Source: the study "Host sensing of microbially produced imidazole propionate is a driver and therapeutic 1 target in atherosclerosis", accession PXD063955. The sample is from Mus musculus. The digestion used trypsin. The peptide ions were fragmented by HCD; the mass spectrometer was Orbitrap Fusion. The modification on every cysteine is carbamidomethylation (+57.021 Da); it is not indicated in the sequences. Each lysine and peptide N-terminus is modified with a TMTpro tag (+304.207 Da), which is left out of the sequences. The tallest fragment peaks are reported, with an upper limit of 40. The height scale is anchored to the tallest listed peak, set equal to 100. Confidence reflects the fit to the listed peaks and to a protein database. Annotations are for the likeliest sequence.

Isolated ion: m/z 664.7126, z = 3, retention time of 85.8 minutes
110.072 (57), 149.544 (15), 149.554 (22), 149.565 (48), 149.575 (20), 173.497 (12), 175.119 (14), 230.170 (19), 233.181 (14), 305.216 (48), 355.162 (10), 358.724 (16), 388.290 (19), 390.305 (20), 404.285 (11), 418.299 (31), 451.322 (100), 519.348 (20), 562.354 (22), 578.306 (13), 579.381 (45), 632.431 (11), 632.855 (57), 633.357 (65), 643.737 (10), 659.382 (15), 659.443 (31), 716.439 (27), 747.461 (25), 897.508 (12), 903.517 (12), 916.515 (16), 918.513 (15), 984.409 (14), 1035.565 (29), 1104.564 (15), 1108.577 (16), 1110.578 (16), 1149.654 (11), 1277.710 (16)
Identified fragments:
110.072  H immonium
305.216  whole tag
358.724  y3++
390.305  a1+
418.299  b1+
451.322  y1+
519.348  b2+
562.354  y2-NH3+
579.381  y2+
632.431  b3+
716.439  y3+
747.461  b4+
903.517  b6-H2O+
1035.565  b7+
Top hit: ITLDSSNLQHQK
Assignment confidence: high
PTMs: only the fixed ones
Chemical formula: C74[13C]14H148N20[15N]4O27
Precursor mass error: -6.9 ppm
Share of listed intensity explained: 47%
Bonds covered: 8 of 11
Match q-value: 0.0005
Protein match: Exosome complex exonuclease RRP44 (Dis3, Q9CSH3)
Taxon: Mus musculus
Residues the ladder does not order: S5-N7, L8-Q9